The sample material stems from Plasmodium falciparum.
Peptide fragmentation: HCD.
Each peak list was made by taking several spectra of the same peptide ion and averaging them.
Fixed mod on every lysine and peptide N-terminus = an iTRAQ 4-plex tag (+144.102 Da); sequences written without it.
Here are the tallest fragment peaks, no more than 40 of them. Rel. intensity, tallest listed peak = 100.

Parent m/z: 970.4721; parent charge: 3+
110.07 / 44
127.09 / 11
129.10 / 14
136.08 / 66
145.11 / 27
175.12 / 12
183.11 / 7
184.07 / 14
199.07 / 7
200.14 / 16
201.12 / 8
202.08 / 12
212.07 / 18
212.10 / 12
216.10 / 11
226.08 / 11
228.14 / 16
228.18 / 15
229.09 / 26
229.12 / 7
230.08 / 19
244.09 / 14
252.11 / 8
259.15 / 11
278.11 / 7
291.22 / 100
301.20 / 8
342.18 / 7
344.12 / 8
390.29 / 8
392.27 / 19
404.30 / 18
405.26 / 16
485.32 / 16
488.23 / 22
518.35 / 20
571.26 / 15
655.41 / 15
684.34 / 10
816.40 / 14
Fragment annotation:
291.22,y1+
136.08,Y immonium
110.07,H immonium
145.11,intact tag
229.09,int. NN
488.23,b3+
518.35,y3+
230.08,int. ND
404.30,y2+
228.14,int. LN
200.14,int. LN-CO
571.26,b4-H2O+
655.41,y4+
184.07,int. SN-H2O
816.40,b6+
202.08,int. SN
259.15,b1+
684.34,b5-H2O+
201.12,int. ID-CO
344.12,int. DNN
252.11,int. HN
278.11,int. NY
229.12,int. ID
342.18,int. NNI
What it could be: {"NNDTLNYNNYSNNIDNNIHNLK": "90%"}
Bond coverage: 7 of 21